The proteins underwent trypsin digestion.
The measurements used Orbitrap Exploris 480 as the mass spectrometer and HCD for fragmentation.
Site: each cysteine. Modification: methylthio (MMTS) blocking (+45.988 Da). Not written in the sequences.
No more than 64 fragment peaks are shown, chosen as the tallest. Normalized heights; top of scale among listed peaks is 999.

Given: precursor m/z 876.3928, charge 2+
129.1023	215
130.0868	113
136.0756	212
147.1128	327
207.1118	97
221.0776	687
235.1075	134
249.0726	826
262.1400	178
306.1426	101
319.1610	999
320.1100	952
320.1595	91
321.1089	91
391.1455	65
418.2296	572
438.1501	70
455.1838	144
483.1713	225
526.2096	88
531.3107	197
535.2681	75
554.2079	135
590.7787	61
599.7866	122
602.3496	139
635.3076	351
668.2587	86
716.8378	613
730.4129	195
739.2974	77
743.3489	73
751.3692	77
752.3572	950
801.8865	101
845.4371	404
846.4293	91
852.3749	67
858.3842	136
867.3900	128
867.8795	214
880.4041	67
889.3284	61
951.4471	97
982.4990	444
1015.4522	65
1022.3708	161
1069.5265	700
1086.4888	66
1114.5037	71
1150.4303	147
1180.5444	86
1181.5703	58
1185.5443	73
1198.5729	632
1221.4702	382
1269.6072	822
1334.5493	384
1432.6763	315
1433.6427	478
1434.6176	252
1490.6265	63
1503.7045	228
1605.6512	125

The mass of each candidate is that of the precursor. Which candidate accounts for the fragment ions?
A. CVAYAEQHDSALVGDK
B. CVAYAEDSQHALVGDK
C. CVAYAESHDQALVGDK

It's C: CVAYAESHDQALVGDK.

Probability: 99%
Marked peaks:
  129.1023 y1-H2O
  130.0868 y1-NH3
  136.0756 imm. Y
  147.1128 y1
  207.1118 internal AY-CO
  221.0776 a2
  235.1075 internal AY
  249.0726 b2
  262.1400 y2
  306.1426 internal AYA
  319.1610 y3
  320.1100 b3
  418.2296 y4
  483.1713 b4
  531.3107 y5
  535.2681 y10^2+
  554.2079 b5
  590.7787 y11-H2O^2+
  599.7866 y11^2+
  602.3496 y6
  635.3076 y12^2+
  716.8378 y13^2+
  730.4129 y7
  743.3489 y14-H2O^2+
  752.3572 y14^2+
  801.8865 y15^2+
  845.4371 y8
  867.3900 prec-H2O^2+
  867.8795 prec-NH3^2+
  889.3284 b8-H2O
  982.4990 y9
  1022.3708 b9
  1069.5265 y10
  1150.4303 b10
  1198.5729 y11
  1221.4702 b11
  1269.6072 y12
  1334.5493 b12
  1432.6763 y13
  1490.6265 b14
  1503.7045 y14